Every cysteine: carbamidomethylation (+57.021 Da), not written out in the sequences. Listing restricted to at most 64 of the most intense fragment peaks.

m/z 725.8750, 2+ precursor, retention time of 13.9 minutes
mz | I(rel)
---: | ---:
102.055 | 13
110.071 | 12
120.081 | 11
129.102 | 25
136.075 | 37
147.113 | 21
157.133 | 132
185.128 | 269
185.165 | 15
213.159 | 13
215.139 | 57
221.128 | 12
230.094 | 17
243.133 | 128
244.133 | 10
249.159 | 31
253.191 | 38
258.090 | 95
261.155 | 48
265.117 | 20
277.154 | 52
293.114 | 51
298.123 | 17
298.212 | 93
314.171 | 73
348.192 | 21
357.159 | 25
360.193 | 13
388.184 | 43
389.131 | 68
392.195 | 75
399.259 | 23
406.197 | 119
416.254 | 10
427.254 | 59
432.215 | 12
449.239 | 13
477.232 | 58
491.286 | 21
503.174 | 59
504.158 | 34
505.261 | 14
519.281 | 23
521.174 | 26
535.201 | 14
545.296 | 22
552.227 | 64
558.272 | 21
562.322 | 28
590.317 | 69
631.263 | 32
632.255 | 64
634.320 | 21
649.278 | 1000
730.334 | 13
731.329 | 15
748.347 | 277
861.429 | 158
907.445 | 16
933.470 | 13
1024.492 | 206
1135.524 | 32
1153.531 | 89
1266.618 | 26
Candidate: LALEYIVPCMNK
How sure: 0.99
Matched intensity: 90% | Bonds covered: 10 of 11 | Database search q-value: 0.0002 | Precursor neutral mass: 1449.735 Da | Residues the ladder does not order: L1-A2
Marked peaks: {"imm. E": 102.055, "y_1-H2O": 129.102, "imm. Y": 136.075, "y_1": 147.113, "a_2": 157.133, "b_2": 185.128, "internal IV-CO": 185.165, "internal IV": 213.159, "internal LE-CO": 215.139, "internal PC-CO": 230.094, "internal LE": 243.133, "internal YI-CO": 249.159, "internal PC": 258.090, "y_2": 261.155, "internal EY-CO": 265.117, "internal YI": 277.154, "internal EY": 293.114, "b_3": 298.212, "internal ALE": 314.171, "internal VPC": 357.159, "internal LEY-H2O": 388.184, "internal PCM": 389.131, "y_3": 392.195, "a_4": 399.259, "internal LEY": 406.197, "b_4": 427.254, "internal ALEY": 477.232, "internal PCMN": 503.174, "internal EYIV": 505.261, "internal LEYI": 519.281, "y_4-NH3": 535.201, "y_4": 552.227, "a_5": 562.322, "b_5": 590.317, "y_5-NH3": 632.255, "y_5": 649.278, "y_6": 748.347, "y_7": 861.429, "y_8": 1024.492, "y_9-H2O": 1135.524, "y_9": 1153.531, "y_10": 1266.618}

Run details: Proteins were proteolysed with trypsin. Data acquired on Orbitrap Fusion Lumos.